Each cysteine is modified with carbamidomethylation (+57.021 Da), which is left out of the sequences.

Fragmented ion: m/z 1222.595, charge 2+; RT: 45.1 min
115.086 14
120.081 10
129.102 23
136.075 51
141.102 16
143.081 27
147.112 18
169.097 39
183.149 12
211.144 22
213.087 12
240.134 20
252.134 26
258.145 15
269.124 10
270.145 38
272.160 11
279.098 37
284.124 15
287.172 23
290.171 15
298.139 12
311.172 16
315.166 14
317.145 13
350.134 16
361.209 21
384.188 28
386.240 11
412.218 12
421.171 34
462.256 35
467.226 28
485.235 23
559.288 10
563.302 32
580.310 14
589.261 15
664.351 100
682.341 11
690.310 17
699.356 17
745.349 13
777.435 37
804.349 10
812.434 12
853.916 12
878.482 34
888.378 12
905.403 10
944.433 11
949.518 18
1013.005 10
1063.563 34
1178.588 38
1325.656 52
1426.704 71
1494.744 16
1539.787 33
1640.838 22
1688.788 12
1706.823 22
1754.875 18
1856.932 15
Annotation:
y(1) +K	147.112
y(2) +E(me)	290.171
y(3) +A	361.209
y(4) +T	462.256
y(5) +T	563.302
y(6) +T	664.351
y(7) +I	777.435
y(8) +T	878.482
y(9) +A	949.518
y(10) +N	1063.563
y(11) +D	1178.588
y(12) +F	1325.656
y(13) +T	1426.704
y(14) +L	1539.787
y(15) +T	1640.838
y(16) +N	1754.875
b(2) +AA	143.081
b(4) +YD	421.171
b(6) +PA	589.261
b(7) +T	690.310
b(8) +N	804.349
b(9) +T	905.403
y(1)-H2O	129.102
y(2)-H2O	272.160
b(9)-NH3	888.378
a(2)	115.086
int(PA-CO)	141.102
int(PA)	169.097
int(DP)	213.087
int(PAT-H2O)	252.134
int(PAT)	270.145
int(YD)	279.098
int(DPA)	284.124
int(TNT)	317.145
int(AYD)	350.134
int(PATN)	384.188
int(PATNT)	485.235
immonium F	120.081
immonium Y	136.075
Suggested sequence: AAYDPATNTLTFDNATITTTAE(me)K [0.90]
Modifications: methylation on E22
Molecular formula: C106H166N26O40
Share of listed intensity explained: 74%
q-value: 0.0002
Observed mass: 2443.175 Da
Order not shown by the fragments: Y3-D4, P5-A6

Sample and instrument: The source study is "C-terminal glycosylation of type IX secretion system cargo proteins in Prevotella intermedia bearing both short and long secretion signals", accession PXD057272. The sample derives from Prevotella intermedia ATCC 25611 = DSM 20706. Sample conditions: strain: ATCC 25611; medium: brain-heart infusion and tryptic soy broth with hemin, vitamin K and cysteine; time: 24 h growth. Digestion enzyme: trypsin. Tandem mass spectra were obtained on Orbitrap Fusion Lumos.